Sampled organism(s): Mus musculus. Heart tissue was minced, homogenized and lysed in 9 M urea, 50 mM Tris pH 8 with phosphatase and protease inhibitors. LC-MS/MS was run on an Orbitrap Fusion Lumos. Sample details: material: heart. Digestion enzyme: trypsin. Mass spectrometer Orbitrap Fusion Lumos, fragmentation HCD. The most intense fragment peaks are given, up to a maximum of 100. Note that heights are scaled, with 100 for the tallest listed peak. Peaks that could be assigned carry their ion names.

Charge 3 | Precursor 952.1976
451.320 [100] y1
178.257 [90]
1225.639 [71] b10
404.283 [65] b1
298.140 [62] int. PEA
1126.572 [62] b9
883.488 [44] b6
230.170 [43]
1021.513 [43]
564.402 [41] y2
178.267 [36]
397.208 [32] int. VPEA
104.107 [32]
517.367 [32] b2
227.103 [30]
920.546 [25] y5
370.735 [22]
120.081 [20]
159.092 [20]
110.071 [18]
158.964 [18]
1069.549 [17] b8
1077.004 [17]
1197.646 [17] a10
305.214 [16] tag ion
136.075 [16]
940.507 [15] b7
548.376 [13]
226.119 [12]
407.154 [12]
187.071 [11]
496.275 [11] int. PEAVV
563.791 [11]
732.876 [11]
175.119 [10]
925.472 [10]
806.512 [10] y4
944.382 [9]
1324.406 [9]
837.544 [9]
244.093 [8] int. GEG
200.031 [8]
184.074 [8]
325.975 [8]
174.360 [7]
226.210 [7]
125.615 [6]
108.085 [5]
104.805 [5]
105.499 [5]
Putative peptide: [+304.2071]-VLN[-17.0265]GPDGEGVPEAVVTLNNQIK[+304.2071] (confidence 0.70)
Neutral mass: 2853.571 Da